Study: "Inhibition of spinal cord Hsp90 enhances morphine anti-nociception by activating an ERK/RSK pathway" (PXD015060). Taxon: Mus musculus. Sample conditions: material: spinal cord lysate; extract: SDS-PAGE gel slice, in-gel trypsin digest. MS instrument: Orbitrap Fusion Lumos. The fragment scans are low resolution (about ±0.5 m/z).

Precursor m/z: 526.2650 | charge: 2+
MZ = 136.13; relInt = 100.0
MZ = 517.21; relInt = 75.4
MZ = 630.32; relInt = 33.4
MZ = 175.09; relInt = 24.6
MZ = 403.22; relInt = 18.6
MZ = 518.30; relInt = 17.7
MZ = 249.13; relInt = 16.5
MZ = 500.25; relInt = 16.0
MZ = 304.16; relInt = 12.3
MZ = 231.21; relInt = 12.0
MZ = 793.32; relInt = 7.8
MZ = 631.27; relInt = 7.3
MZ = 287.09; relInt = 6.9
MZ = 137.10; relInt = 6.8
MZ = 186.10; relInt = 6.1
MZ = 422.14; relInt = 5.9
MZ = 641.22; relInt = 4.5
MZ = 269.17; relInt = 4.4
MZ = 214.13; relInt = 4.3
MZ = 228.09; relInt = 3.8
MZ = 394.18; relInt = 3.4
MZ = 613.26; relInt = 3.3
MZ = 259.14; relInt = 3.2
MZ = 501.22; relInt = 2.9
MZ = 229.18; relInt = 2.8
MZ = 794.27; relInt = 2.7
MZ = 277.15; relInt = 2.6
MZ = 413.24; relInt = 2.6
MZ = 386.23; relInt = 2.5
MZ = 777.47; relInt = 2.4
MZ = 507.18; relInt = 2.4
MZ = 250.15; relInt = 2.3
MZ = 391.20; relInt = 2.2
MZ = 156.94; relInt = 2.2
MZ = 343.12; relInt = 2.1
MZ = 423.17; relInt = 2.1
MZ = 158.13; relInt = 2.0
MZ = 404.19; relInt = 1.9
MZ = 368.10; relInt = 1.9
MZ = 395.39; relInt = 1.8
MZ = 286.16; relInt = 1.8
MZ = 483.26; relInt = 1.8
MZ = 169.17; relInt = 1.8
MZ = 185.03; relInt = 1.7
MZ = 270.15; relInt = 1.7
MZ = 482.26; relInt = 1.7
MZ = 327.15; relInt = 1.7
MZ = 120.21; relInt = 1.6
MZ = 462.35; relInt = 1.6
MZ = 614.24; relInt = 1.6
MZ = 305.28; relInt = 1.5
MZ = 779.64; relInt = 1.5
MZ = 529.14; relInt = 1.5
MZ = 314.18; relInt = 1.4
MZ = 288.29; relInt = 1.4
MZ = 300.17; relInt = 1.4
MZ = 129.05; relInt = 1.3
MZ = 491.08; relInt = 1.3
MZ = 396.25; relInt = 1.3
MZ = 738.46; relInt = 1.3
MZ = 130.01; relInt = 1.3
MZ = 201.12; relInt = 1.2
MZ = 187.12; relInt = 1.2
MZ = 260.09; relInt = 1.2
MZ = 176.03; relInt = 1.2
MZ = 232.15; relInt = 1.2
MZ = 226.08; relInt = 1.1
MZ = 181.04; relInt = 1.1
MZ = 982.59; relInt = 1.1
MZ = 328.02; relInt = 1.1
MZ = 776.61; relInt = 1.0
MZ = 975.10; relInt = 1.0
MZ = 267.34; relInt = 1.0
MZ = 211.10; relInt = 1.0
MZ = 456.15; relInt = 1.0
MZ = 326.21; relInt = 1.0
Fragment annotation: y_1+ +R (175.09); y_2+ +E (304.16); y_3+ +V (403.22); y_5+ +IN (630.32); y_6+ +Y (793.32); b_3+ +[Ammonia-loss]-QFY (422.14); y_2-NH3+ (287.09); y_3-NH3+ (386.23); y_4-NH3+ (500.25); y_5-NH3+ (613.26); a_2+ (231.21); a_3+ (394.18); a_4+ (507.18); immonium Y (136.13); b_3+ 13C (423.17); y_4-NH3+ 13C (501.22); y_5-NH3+ 13C (614.24); y_6+ 13C (794.27)
Rank 1: [Ammonia-loss]-QFYINVER [0.99]
Modified residues: ammonia loss on the N-terminus; Calculated mass: 1050.5134 Da; Mass error: +1.9 ppm; Backbone bonds with an ion: 5 of 7; Observed mass: 1050.515 Da